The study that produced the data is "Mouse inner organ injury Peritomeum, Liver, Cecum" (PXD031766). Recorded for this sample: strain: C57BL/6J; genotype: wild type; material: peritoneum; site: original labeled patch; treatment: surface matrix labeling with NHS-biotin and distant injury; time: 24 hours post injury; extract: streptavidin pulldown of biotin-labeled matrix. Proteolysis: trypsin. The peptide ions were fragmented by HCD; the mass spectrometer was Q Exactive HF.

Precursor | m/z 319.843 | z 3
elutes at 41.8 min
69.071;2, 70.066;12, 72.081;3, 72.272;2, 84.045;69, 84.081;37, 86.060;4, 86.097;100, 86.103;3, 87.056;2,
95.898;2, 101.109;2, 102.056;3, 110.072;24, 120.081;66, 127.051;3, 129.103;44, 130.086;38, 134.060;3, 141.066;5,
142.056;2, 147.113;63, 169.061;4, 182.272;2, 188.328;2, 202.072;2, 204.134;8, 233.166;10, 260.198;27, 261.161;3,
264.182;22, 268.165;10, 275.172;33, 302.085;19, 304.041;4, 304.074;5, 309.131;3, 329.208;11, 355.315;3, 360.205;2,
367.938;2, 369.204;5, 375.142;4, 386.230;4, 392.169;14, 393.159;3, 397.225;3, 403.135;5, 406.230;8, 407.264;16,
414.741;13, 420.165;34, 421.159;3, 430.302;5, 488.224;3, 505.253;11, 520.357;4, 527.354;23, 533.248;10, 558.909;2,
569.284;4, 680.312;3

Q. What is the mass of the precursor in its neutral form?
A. 956.507 Da. Working: subtract the proton mass 1.00728 from the m/z, then multiply by 3.

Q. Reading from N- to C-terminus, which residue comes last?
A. Lysine, symbol K.

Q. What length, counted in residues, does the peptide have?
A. Residue count: 8.

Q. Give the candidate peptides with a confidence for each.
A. EGNHLFLK
Reliability: high

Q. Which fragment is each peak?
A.
y1 147.113
y2 260.198
y3 407.264
y3^2 204.134
y5^2 329.208
y6^2 386.230
y7^2 414.741
y1-H2O 129.103
y1-NH3 130.086
y7-NH3^2 406.230
b2-H2O 169.061
b4-H2O 420.165
b5-H2O 533.248
b6-H2O 680.312
a1 102.056
int(LF-CO) 233.166
int(LF) 261.161
int(GNH) 309.131
immonium E-H2O 84.045
immonium K-NH3 84.081
immonium L/I 86.097
immonium N 87.056
immonium K 101.109
immonium H 110.072
immonium F 120.081